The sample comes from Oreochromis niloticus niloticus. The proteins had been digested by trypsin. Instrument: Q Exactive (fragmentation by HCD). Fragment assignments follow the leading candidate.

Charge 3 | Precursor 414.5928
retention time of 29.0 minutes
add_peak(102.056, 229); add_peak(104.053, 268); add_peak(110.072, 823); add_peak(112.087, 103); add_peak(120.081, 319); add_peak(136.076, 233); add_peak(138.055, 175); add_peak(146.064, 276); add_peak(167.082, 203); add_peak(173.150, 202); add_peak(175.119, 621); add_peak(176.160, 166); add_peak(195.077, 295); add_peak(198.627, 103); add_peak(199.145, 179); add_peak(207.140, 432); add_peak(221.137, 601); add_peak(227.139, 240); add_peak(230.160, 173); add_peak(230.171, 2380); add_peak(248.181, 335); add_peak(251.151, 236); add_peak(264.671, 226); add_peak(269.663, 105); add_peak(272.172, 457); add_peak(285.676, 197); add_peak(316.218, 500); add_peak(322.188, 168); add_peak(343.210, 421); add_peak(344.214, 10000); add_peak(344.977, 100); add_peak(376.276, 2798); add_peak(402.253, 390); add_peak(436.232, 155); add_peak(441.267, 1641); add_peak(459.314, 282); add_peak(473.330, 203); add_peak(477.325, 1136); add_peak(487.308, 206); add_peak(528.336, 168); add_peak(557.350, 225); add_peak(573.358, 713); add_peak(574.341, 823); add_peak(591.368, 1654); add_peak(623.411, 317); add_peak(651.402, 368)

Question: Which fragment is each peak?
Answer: 376.276 -> y1 +K[+229.1629] | 477.325 -> y2 +T | 591.368 -> y3 +N | 344.214 -> b1 +[+229.1629]-N | 441.267 -> b2 +P | 651.402 -> b4 +PI | 459.314 -> y2-H2O | 230.160 -> y2-H2O²⁺ | 573.358 -> y3-H2O | 574.341 -> y3-NH3 | 316.218 -> a1 | 623.411 -> a4 | 230.171 -> intact tag

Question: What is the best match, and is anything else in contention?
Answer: {"[+229.1629]-NPPINTK[+229.1629]": "confident, 99%"}

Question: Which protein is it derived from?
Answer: Actin-related protein 2/3 complex subunit 5 (LOC100702953, A0A669EZ76), residues 73 to 79; number of other genes with the same peptide: 1.

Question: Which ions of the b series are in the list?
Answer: b1, b2 and b4.

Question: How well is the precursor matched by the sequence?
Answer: The mass error is +1.7 ppm, as the calculated m/z is 414.5921.

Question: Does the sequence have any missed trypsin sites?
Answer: Zero.